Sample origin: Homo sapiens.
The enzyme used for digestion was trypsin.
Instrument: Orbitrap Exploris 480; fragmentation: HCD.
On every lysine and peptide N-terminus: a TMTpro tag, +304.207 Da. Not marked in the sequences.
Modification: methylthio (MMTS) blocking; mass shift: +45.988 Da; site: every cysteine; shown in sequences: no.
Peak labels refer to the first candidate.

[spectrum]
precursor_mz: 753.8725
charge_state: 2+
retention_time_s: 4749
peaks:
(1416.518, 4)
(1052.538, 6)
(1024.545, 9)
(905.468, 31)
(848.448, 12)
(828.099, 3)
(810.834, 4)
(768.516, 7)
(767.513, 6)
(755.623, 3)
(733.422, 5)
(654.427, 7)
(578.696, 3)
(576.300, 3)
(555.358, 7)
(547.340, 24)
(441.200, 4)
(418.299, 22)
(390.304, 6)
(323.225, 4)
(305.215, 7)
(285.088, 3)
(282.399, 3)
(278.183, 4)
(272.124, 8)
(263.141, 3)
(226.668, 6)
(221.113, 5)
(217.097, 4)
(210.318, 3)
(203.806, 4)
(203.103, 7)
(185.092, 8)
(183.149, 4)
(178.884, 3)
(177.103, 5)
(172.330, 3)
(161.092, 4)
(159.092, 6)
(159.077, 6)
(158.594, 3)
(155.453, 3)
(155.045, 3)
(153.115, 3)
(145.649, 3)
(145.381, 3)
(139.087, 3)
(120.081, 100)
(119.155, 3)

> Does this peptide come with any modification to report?
No modification to report.

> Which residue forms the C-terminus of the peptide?
Threonine (T).

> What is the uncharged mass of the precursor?
Take the m/z, subtract 1.00728, multiply what remains by 2, and you get 1505.730 Da.

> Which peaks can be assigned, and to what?
221.11 (y2 +TT), 418.30 (b1 +L), 547.34 (b2 +E), 733.42 (b3 +W), 848.45 (b4 +D), 905.47 (b5 +G), 1052.54 (b6 +F), 203.10 (y2-18), 390.30 (a1), 1024.55 (a6), 120.08 (imm F), 159.09 (imm W), 305.22 (whole tag)

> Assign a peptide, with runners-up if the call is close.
{"LEWDGFFSTT": "firm"}

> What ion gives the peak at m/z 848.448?
The signal at m/z 848.448 corresponds to b4, namely the first 4 residues (LEWD), charge 1+.

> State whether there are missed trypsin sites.
Missed sites: 0.